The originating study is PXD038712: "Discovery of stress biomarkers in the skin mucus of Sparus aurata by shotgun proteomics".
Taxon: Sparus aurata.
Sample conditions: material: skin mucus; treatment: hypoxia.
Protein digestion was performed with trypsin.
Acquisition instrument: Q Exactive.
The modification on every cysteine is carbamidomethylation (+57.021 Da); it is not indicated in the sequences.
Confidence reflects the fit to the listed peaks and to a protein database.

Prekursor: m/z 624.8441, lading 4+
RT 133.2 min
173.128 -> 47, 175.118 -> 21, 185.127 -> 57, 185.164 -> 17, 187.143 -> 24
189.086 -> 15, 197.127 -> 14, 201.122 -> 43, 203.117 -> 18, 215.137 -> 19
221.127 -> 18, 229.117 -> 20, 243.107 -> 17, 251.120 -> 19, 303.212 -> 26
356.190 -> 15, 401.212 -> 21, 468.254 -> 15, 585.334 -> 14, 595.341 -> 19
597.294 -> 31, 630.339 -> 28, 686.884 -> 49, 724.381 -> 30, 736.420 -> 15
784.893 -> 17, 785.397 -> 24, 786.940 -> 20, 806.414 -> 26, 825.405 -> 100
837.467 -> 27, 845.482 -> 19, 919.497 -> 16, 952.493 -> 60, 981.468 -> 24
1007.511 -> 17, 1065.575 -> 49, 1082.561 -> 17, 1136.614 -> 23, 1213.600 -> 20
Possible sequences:
1) VRPDELDVTVLTDQGLKDELLK, 90%
PTMs: none
Calculated mass: 2495.3483 Da
Share of listed intensity explained: 28%
Bonds covered: 8 of 21
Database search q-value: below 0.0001
Precursor neutral mass: 2495.347 Da
What each peak is: 187.143 is y3^2+, 630.339 is y11^2+, 686.884 is y12^2+, 736.420 is y13^2+, 786.940 is y14^2+, 468.254 is b4, 597.294 is b5, 825.405 is b7, 1007.511 is b9-H2O